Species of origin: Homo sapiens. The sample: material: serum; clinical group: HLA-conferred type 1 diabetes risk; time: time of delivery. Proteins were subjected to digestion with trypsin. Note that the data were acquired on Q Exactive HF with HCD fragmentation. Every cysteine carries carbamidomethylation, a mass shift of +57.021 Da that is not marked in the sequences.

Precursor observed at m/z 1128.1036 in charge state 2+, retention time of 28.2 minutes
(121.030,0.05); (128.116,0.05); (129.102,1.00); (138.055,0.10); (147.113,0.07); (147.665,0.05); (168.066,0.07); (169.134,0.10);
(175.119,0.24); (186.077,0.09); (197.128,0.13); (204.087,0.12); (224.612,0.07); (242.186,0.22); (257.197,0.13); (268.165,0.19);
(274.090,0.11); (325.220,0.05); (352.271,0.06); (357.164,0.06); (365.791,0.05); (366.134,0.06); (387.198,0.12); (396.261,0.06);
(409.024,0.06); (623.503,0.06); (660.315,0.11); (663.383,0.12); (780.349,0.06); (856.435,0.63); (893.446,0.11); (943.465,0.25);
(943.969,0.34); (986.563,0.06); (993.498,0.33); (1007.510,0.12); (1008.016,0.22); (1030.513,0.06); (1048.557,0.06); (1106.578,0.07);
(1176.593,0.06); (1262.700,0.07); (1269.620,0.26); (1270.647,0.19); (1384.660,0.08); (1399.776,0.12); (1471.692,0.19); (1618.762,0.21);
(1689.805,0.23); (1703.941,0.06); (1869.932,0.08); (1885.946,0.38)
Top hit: LKKPVAFSDYIHPVCLPDR - 0.99
Molecular formula: C104H163N27O27S | Precursor mass error: -0.3 ppm | Bond coverage: 13 of 18 | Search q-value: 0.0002 | Protein match: Prothrombin (F2, P00734) | Protein positions: 468-486 | Order not fixed by the main ion series: L1-K2, P4-V5, P13-V14, C15-L16, P17-D18
Peaks accounted for:
m/z 175.119: y1
m/z 387.198: y3
m/z 660.315: y5
m/z 856.435: y7
m/z 993.498: y8
m/z 1106.578: y9
m/z 1269.620: y10
m/z 1384.660: y11
m/z 1471.692: y12
m/z 1618.762: y13
m/z 1689.805: y14
m/z 1885.946: y16
m/z 943.465: y16++
m/z 1007.510: y17++
m/z 242.186: b2
m/z 986.563: b9
m/z 1262.700: b11
m/z 1399.776: b12
m/z 352.271: b3-H2O
m/z 169.134: int(PV-CO)
m/z 197.128: int(PV)
m/z 257.197: int(KK)
m/z 268.165: int(PVA)
m/z 396.261: int(KPVA)
m/z 943.969: y16++ iso1
m/z 1008.016: y17++ iso1